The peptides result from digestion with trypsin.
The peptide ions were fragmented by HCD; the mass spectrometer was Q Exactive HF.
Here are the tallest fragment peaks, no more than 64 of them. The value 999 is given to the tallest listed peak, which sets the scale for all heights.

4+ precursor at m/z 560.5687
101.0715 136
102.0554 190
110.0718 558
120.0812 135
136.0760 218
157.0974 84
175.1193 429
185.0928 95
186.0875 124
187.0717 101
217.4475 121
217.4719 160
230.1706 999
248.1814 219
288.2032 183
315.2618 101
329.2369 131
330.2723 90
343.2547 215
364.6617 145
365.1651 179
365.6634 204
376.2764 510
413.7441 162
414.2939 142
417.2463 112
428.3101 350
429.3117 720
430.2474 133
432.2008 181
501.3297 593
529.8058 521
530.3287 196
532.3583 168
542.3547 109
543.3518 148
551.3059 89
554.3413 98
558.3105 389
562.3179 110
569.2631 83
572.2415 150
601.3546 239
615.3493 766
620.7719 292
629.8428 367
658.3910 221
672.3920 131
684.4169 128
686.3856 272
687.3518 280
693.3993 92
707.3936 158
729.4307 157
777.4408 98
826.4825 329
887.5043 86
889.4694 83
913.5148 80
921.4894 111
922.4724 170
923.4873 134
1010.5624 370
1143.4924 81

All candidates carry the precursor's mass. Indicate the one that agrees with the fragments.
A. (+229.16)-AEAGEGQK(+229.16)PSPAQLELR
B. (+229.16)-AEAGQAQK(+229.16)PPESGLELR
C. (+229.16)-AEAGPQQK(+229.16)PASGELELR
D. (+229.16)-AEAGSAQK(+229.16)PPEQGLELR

It's A: (+229.16)-AEAGEGQK(+229.16)PSPAQLELR.

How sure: very strong
Peak assignments:
  175.1193 y1
  288.2032 y2
  417.2463 y3
  530.3287 y4
  658.3910 y5
  729.4307 y6
  826.4825 y7
  413.7441 y7++
  913.5148 y8
  1010.5624 y9
  684.4169 y10++
  430.2474 b2
  558.3105 b4
  687.3518 b5
  615.3493 b8++
  707.3936 b10++
  542.3547 int K(+229.16)PS
  672.3920 int EGQK(+229.16)
  101.0715 imm Q
  102.0554 imm E
  230.1706 cleaved tag